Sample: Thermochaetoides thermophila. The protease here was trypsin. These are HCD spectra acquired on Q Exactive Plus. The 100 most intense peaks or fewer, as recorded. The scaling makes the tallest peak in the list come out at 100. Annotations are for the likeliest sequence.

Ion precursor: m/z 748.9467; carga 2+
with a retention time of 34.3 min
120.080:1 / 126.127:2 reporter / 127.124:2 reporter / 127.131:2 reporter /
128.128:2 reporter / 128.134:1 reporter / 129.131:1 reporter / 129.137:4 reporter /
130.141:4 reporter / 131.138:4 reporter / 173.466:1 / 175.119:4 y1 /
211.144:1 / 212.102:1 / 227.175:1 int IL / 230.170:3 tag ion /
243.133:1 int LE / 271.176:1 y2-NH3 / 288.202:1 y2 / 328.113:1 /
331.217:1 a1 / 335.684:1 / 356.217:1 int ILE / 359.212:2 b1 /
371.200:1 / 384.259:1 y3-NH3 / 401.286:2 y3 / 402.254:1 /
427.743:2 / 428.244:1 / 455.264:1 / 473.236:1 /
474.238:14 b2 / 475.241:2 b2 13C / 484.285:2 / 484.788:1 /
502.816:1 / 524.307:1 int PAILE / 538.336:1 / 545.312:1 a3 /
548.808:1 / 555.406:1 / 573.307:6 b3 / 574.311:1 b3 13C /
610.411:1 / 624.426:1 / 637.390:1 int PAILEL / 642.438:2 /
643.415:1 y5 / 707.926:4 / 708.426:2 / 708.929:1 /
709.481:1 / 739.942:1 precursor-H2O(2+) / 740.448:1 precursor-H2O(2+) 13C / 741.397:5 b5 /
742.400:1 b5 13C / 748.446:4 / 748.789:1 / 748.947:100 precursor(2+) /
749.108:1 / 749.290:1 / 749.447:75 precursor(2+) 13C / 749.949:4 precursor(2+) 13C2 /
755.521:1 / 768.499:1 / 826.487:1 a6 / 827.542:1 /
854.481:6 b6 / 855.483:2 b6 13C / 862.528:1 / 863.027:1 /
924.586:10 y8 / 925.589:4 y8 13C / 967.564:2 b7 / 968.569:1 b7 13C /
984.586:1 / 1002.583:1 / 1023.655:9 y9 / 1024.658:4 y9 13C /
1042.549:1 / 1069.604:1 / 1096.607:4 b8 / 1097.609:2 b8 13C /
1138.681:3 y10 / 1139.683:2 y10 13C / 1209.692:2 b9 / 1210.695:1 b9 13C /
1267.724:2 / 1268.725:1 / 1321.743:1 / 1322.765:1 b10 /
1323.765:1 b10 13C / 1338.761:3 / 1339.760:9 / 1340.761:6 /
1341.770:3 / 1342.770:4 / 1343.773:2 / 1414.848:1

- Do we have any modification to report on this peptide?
  Yes. To report: a TMT 6/10/11-plex tag on the N-terminus.

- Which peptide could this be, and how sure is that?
  (+229.16)-EDVPAILELIR
Chance of being right: 99%

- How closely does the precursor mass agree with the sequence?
  The m/z should be 748.9479 in theory, so the error is -1.6 ppm.